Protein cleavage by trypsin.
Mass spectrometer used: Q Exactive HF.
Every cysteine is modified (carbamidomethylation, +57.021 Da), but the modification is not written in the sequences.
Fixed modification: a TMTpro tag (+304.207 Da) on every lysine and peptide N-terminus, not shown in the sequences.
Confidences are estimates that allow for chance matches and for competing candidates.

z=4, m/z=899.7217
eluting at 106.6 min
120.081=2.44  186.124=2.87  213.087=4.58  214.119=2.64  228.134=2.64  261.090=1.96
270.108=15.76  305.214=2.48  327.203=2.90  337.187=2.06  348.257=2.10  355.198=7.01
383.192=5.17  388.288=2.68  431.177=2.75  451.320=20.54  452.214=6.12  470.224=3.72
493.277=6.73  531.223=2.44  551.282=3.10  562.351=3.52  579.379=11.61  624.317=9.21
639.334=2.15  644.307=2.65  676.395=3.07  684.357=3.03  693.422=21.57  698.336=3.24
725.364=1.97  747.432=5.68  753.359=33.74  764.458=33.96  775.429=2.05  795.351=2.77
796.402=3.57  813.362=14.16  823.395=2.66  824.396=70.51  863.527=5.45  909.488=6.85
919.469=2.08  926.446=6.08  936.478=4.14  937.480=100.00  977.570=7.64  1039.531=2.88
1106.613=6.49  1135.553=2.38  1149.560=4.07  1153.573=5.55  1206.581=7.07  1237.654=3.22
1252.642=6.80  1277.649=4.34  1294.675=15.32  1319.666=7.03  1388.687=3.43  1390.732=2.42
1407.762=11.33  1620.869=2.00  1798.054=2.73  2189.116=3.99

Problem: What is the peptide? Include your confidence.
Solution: {"GMMEALPDGLSVEDILNVLGMENVANQK": "confident"}

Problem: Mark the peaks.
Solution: 186.124 (internal NV-CO), 213.087 (internal PD), 214.119 (internal NV), 228.134 (internal LN), 261.090 (internal ME), 270.108 (internal PDG), 305.214 (intact tag), 327.203 (internal LNV), 383.192 (internal LPDG), 431.177 (internal SVED), 451.320 (y1), 470.224 (internal PDGLS), 493.277 (b2), 562.351 (y2-NH3), 579.379 (y2), 624.317 (b3), 639.334 (y9-NH3 2+), 676.395 (y3-NH3), 693.422 (y3), 725.364 (a4), 747.432 (y4-NH3), 753.359 (b4), 764.458 (y4), 796.402 (a5), 824.396 (b5), 863.527 (y5), 909.488 (a6), 919.469 (b6-H2O), 937.480 (b6), 977.570 (y6), 1106.613 (y7), 1149.560 (b8), 1206.581 (b9), 1237.654 (y8), 1277.649 (y9-NH3), 1294.675 (y9), 1319.666 (b10), 1388.687 (b11-H2O), 1390.732 (y10-NH3), 1407.762 (y10), 1620.869 (y12), 2189.116 (b18)

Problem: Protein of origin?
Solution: Secretogranin-2 (Scg2, P10362), residues 424 to 451; the same sequence is also encoded elsewhere (other genes: 1).

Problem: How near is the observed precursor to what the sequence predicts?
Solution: -0.4 ppm, based on a calculated m/z of 899.7221.